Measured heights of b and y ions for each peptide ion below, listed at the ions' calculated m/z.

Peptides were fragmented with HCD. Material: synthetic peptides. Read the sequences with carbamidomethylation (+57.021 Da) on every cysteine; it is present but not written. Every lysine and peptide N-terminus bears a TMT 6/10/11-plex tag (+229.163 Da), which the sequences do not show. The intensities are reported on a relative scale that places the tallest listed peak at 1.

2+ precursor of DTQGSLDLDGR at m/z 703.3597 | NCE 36
232.140 / 1.00 [y2]
946.468 / 0.38 [b7]
460.251 / 0.32 [y4]
1174.579 / 0.32 [b9]
175.119 / 0.30 [y1]
345.197 / 0.19 [b1]
1061.522 / 0.15 [y10]
718.357 / 0.11 [b5]
574.303 / 0.09 [b3]
631.325 / 0.08 [b4]
832.416 / 0.08 [y8]
446.245 / 0.06 [b2]
831.441 / 0.06 [b6]
575.278 / 0.04 [y5]
688.362 / 0.04 [y6]
960.474 / 0.04 [y9]
1059.552 / 0.04 [b8]
1231.600 / 0.04 [b10]

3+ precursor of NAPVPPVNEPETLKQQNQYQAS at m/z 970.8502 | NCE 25
611.371 / 1.00 [b4]
973.062 / 0.53 [b14^2+]
1101.120 / 0.28 [b16^2+]
1147.631 / 0.28 [b9]
1037.091 / 0.23 [b15^2+]
1222.171 / 0.23 [b18^2+]
1303.703 / 0.17 [b19^2+]
904.545 / 0.16 [b7]
882.460 / 0.15 [y13^2+]
1158.142 / 0.13 [b17^2+]
1150.590 / 0.12 [y18^2+]
305.146 / 0.10 [y3]
415.250 / 0.10 [b2]
468.209 / 0.08 [y4]
1018.588 / 0.07 [b8]
966.428 / 0.06 [y8]
710.310 / 0.04 [y6]
1323.685 / 0.04 [y9]
106.050 / 0.03 [y1]
838.369 / 0.03 [y7]
344.213 / 0.02 [b1]
596.267 / 0.02 [y5]
708.424 / 0.02 [b5]
1004.003 / 0.02 [y15^2+]
177.087 / 0.01 [y2]
512.303 / 0.01 [b3]
769.412 / 0.01 [y11^2+]
1436.770 / 0.01 [y10]
1587.858 / 0.01 [b13]

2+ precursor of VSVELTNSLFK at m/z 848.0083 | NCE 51
416.271 / 1.00 [b2]
329.239 / 0.80 [b1]
644.382 / 0.60 [b4]
515.339 / 0.34 [b3]
376.276 / 0.30 [y1]
523.344 / 0.15 [y2]
757.466 / 0.10 [b5]
858.513 / 0.04 [b6]
636.428 / 0.03 [y3]
972.556 / 0.03 [b7]
723.460 / 0.02 [y4]